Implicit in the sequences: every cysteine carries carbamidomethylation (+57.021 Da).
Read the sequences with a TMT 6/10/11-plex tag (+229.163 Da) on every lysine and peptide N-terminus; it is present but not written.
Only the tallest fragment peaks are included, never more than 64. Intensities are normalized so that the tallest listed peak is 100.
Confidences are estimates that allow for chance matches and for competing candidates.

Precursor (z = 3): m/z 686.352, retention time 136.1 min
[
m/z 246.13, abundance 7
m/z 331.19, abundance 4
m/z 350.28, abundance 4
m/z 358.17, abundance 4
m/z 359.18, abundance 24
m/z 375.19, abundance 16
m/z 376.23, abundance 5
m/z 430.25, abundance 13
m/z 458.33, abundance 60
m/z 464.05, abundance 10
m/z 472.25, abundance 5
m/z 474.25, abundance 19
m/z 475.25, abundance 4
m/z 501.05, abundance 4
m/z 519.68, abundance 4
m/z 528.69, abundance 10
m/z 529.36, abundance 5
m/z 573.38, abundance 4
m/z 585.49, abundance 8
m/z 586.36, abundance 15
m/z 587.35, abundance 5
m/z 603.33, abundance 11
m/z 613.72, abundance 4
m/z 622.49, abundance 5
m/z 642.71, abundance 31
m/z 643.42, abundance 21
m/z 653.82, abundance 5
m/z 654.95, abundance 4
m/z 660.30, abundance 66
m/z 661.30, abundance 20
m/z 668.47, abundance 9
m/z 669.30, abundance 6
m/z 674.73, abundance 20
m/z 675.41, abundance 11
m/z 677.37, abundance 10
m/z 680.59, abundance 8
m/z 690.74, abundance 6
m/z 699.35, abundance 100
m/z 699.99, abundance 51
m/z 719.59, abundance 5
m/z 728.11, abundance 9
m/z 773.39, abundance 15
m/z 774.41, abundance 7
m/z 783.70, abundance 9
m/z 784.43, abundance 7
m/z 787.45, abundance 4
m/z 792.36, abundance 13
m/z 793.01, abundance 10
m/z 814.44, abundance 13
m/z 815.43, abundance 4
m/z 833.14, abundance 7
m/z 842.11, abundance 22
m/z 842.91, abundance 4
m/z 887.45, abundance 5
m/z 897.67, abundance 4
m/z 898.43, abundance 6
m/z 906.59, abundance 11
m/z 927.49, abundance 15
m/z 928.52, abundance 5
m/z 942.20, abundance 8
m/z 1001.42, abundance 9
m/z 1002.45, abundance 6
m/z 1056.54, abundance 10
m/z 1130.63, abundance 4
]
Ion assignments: [(246.13, "y2"), (375.19, "y3"), (474.25, "y4"), (603.33, "y5"), (660.30, "y6"), (773.39, "y7"), (887.45, "y8"), (1001.42, "y9"), (1130.63, "y10"), (622.49, "y11++"), (472.25, "b2"), (814.44, "b5"), (927.49, "b6"), (1056.54, "b7"), (642.71, "b9++"), (699.35, "b10++"), (728.11, "b11++"), (792.36, "b12++"), (842.11, "b13++"), (906.59, "b14++"), (942.20, "b15++"), (358.17, "y3-NH3"), (680.59, "p-H2O+++"), (376.23, "y3 isotope"), (475.25, "y4 isotope"), (661.30, "y6 isotope"), (774.41, "y7 isotope"), (815.43, "b5 isotope"), (928.52, "b6 isotope"), (1002.45, "y9 isotope")]
Putative IDs:
  NQN[Deamidated]INLENNLGEVEAR | 0.60
  N[Deamidated]QNINLENNLGEVEAR | 0.20
  NQNIN[Deamidated]LENNLGEVEAR | 0.10
The site of the modification is ambiguous.
From protein: Keratin, type I cytoskeletal 18 (Krt18, Q5BJY9); Location: 308-323; Neutral mass: 2056.034 Da

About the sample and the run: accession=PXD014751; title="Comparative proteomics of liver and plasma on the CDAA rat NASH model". Taxon: Rattus norvegicus. Recorded for this sample: strain: Han Wistar (RjHan:WI); time: 12 weeks on diet; diet: CDAA and CSAA animals mixed in one TMT plex. Digestion protease: trypsin. These are CID spectra acquired on Orbitrap Fusion Lumos. Low-resolution MS/MS; allow 0.5 m/z on fragment masses.